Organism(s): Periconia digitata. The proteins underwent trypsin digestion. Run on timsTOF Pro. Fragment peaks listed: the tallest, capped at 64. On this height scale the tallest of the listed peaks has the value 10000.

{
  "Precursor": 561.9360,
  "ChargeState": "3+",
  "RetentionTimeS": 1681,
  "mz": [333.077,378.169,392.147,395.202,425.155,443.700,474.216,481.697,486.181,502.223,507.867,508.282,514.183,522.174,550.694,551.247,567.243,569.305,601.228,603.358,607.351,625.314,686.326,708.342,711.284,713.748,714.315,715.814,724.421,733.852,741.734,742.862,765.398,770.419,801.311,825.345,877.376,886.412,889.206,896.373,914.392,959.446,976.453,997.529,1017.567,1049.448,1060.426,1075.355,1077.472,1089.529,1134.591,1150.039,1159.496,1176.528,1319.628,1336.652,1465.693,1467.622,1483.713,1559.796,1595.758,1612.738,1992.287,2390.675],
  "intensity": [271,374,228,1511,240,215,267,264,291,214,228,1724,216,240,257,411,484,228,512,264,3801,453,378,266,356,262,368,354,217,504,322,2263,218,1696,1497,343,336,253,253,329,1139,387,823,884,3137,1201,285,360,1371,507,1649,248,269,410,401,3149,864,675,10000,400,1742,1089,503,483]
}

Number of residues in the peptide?
Residues: 14.

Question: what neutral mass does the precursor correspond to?
With 1.00728 as the proton mass, (m/z − 1.00728) × 3 = 1682.786 Da.

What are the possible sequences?
AEFSDHNIYVIGYR (confident)

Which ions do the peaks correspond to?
[(378.169, "y3-NH3"), (392.147, "b7-H2O(2+)"), (395.202, "y3"), (508.282, "y4"), (607.351, "y5"), (625.314, "y10(2+)"), (733.852, "y12-NH3(2+)"), (770.419, "y6"), (801.311, "b7"), (896.373, "b8-H2O"), (914.392, "b8"), (997.529, "y8"), (1060.426, "b9-NH3"), (1077.472, "b9"), (1134.591, "y9"), (1159.496, "b10-NH3"), (1176.528, "b10"), (1319.628, "y11-NH3"), (1336.652, "y11"), (1465.693, "y12-H2O"), (1483.713, "y12"), (1595.758, "y13-NH3"), (1612.738, "y13")]